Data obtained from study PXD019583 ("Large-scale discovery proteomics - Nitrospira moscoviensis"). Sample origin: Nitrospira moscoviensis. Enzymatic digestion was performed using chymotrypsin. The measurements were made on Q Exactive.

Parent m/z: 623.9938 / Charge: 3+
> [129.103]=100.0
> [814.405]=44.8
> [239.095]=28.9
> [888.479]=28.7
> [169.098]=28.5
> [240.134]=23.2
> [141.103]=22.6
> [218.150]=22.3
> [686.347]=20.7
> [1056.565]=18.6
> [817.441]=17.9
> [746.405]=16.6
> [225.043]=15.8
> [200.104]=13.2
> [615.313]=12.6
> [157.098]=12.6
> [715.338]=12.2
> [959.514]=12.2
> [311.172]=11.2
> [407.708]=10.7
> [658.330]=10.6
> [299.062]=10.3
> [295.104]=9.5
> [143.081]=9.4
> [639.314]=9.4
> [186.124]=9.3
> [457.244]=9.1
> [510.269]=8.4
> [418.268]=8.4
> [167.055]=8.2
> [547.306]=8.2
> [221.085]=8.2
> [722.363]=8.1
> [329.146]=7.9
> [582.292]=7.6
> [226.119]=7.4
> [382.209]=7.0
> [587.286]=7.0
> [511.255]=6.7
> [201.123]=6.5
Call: VGDGKSAAQPAAAAQETVKA [0.99]
Calculated mass: 1868.9592 Da; Mass error: +0.2 ppm; Protein match: Large ribosomal subunit protein bL19 (rplS, A0A0K2GG95); Species: Nitrospira moscoviensis; Measured neutral mass: 1868.960 Da; Order taken from the database: V1-G2, D3-G4, S6-A7, A14-Q15, T17-V18, K19-A20
Peak identities: a_2 (129.103), int. PA-CO (141.103), int. AA (143.081), b_2 (157.098), int. PA (169.098), int. GK (186.124), int. AQ (200.104), y_2-NH3 (201.123), y_2 (218.150), int. QP (226.119), int. PAA (240.134), int. PAAA (311.172), b_4 (329.146), int. PAAAA (382.209), b_9^2+ (407.708), y_4 (418.268), b_5 (457.244), int. PAAAAQ (510.269), y_5 (547.306), b_7 (615.313), b_8 (686.347), y_7 (746.405), b_9 (814.405), y_8 (817.441), y_9 (888.479), y_10 (959.514), y_11 (1056.565)